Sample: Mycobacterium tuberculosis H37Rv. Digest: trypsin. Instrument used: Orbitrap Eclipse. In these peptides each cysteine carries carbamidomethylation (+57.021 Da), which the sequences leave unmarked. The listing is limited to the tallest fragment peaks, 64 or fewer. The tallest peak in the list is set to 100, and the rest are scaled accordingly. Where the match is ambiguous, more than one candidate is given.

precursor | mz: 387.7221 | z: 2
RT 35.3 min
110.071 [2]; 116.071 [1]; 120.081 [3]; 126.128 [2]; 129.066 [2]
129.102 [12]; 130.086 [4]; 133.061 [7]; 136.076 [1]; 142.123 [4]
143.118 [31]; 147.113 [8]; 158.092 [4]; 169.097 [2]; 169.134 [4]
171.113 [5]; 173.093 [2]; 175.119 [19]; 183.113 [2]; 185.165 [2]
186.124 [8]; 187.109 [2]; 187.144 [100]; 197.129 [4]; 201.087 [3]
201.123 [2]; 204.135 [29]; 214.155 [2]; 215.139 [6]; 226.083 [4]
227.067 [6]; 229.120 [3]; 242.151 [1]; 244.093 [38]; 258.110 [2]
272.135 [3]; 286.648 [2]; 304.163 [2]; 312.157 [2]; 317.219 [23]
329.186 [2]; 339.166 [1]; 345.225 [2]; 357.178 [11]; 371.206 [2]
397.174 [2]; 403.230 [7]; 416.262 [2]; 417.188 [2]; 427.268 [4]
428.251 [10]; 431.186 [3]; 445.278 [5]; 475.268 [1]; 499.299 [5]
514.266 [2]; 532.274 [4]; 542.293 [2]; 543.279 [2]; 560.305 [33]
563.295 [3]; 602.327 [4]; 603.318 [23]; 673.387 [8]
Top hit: TLDQIGK [0.99]
Modified residues: none
Calculated monoisotopic mass: 773.4283 Da
Precursor mass error: +1.7 ppm
Matched intensity: 71%
Backbone bonds with an ion: 6 of 6
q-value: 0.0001
Organism: Mycobacterium tuberculosis
Residues the ladder does not order: none
Marked peaks: 187.144 is a2, 244.093 is internal DQ, 560.305 is y5, 143.118 is internal IG-CO, 204.135 is y2, 317.219 is y3, 129.102 is y1-H2O, 357.178 is internal LDQ, 428.251 is y4-NH3, 186.124 is y2-H2O, 147.113 is y1, 673.387 is y6, 215.139 is b2, 445.278 is y4, 171.113 is internal IG, 130.086 is y1-NH3, 197.129 is b2-H2O, 427.268 is y4-H2O, 229.120 is internal LD, 543.279 is y5-NH3, 312.157 is b3-H2O, 201.123 is internal LD-CO, 542.293 is y5-H2O, 214.155 is internal QI-CO, 187.109 is y2-NH3, 242.151 is internal QI